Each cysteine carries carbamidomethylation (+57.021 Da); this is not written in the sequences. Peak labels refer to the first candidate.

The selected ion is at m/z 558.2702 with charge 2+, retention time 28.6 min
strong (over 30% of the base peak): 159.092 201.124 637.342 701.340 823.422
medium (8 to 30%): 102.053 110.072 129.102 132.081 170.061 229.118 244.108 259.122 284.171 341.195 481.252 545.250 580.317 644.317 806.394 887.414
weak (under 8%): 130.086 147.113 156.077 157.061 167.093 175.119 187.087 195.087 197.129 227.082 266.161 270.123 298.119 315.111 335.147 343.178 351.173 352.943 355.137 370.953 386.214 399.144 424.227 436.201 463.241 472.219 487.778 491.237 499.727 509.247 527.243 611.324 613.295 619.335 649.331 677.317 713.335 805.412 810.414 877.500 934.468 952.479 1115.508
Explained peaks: 147.11 y1+, 284.17 y2+, 341.20 y3+, 545.25 y5+, 644.32 y6+, 701.34 y7+, 351.17 y7++, 887.41 y8+, 229.12 b2+, 472.22 b4+, 129.10 y1-H2O+, 130.09 y1-NH3+, 266.16 y2-H2O+, 424.23 y4-CH4SO+, 481.25 y5-CH4SO+, 580.32 y6-CH4SO+, 637.34 y7-CH4SO+, 823.42 y8-CH4SO+, 499.73 y9-H2O++, 201.12 a2+, 167.09 GH-CO internal, 195.09 GH internal, 244.11 WG internal, 343.18 WGV internal, 399.14 GM(ox)GH internal, 102.05 E immonium, 110.07 H immonium, 159.09 W immonium
Assignment: VEWGVGM(ox)GHK - very strong
Molecular formula: C49H74N14O14S | Calculated mass: 1114.5230 Da | Explained intensity: 74% | Bonds covered: 7 of 9 | Observed mass: 1114.526 Da

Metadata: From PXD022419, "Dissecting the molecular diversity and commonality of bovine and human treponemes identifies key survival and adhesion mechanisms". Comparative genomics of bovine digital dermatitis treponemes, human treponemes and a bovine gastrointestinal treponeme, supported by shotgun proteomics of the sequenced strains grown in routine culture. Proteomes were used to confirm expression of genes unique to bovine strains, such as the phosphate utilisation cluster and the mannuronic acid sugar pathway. Sample details: material: cell pellet. The protease used was trypsin. Tandem mass spectra were obtained on Q Exactive.